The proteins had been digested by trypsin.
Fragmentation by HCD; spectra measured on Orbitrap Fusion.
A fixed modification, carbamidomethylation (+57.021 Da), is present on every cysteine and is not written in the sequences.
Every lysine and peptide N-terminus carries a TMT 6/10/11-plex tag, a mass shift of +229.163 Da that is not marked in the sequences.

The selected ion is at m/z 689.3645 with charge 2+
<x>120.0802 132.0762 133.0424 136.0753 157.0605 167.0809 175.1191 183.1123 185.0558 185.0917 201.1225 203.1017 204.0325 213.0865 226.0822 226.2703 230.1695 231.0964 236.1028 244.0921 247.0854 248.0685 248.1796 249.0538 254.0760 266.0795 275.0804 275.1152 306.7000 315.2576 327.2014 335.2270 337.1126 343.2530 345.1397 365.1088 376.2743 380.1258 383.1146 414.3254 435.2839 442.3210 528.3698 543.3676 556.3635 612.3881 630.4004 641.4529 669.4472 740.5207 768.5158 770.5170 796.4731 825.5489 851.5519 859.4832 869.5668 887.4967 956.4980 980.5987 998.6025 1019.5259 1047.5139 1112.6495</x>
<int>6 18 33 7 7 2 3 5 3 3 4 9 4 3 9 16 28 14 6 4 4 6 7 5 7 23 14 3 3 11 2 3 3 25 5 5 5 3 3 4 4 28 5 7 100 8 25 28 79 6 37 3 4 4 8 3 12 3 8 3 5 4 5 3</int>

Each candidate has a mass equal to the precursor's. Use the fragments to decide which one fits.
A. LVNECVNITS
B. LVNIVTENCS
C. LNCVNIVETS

The answer is B.

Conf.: confident
Ions assigned:
133.04 → imm(C(cam))
183.11 → int(VT-18)
201.12 → int(VT)
203.10 → int(TE-28)
213.09 → int(TE-18)
226.08 → int(EN-18)
230.17 → tag ion
231.10 → int(TE)
244.09 → int(EN)
247.09 → int(NC-28)
248.07 → y(2)-18
266.08 → y(2)
275.08 → int(NC)
315.26 → a(1)
327.20 → int(VNI)
343.25 → b(1)
345.14 → int(TEN)
380.13 → y(3)
414.33 → a(2)
442.32 → b(2)
528.37 → a(3)
556.36 → b(3)
641.45 → a(4)
669.45 → b(4)
740.52 → a(5)
768.52 → b(5)
851.55 → b(6)-18
869.57 → b(6)
980.60 → b(7)-18
998.60 → b(7)
1112.65 → b(8)